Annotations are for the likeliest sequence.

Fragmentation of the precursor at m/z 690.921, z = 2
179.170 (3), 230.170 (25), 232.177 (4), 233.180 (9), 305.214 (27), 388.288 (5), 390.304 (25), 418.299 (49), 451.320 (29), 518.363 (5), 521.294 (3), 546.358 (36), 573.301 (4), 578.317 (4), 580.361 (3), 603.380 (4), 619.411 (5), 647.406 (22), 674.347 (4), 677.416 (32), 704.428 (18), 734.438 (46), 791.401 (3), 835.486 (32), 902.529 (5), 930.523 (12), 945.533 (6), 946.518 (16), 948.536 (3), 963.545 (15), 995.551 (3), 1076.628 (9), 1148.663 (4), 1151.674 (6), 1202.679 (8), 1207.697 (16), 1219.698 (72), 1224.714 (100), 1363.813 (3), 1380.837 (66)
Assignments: 451.32 (y1) | 580.36 (y2) | 677.42 (y3) | 734.44 (y4) | 835.49 (y5) | 963.55 (y6) | 418.30 (b1) | 546.36 (b2) | 647.41 (b3) | 704.43 (b4) | 930.52 (b6) | 945.53 (y6-H2O) | 946.52 (y6-NH3) | 390.30 (a1) | 518.36 (a2) | 619.41 (a3) | 902.53 (a6) | 1380.84 (precursor) | 305.21 (cleaved tag)
Possible peptides:
* [TMTpro]-LQTGPEK[TMTpro], confident
Modified residues: a TMTpro tag on the N-terminus and a TMTpro tag on K7; Molecular formula: C49[13C]14H107N11[15N]4O18; Theoretical neutral mass: 1379.8270 Da; Organism: Homo sapiens; Observed mass: 1379.827 Da; Residues the ladder does not order: none

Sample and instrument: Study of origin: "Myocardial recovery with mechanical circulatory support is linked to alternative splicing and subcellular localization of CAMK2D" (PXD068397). Sample source (organism): Homo sapiens. The digestion used trypsin. Spectra were acquired on Q Exactive HF-X. Fragments with a clear isotope pattern were recalculated as singly charged ions.